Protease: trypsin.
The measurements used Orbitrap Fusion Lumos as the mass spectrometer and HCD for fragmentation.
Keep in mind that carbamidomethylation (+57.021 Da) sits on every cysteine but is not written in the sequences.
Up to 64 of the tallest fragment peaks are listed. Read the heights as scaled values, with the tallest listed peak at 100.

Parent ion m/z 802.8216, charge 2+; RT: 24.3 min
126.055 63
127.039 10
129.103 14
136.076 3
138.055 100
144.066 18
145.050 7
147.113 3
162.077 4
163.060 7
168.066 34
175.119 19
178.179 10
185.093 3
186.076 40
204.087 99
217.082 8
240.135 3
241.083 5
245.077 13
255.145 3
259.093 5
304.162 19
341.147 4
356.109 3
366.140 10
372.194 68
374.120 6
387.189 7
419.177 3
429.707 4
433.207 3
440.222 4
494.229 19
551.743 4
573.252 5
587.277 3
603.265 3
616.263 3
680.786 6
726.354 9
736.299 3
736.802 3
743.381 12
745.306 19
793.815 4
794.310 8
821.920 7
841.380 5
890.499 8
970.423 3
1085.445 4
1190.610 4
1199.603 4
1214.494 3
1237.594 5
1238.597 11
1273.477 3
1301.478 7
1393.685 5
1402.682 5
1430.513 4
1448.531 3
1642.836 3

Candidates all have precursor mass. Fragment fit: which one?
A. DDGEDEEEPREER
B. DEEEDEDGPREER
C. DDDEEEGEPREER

Option B.

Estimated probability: 99%
Assignments: 372.194 -> y6^2+ | 304.162 -> y2 | 175.119 -> y1 | 745.306 -> y12^2+ | 494.229 -> y8^2+ | 245.077 -> b2 | 743.381 -> y6 | 726.354 -> y6-17 | 794.310 -> p-17^2+ | 217.082 -> a2 | 1301.478 -> b11 | 374.120 -> b3 | 680.786 -> y11^2+ | 841.380 -> y7-17 | 1430.513 -> b12 | 551.743 -> y9^2+ | 440.222 -> internal GPRE | 1085.445 -> y9-17 | 793.815 -> p-18^2+ | 429.707 -> y7^2+ | 1214.494 -> y10-17 | 736.802 -> y12-18^2+ isotope | 1273.477 -> a11 | 616.263 -> y10^2+ | 736.299 -> y12-18^2+ | 356.109 -> b3-18 | 970.423 -> y8-17 | 433.207 -> y3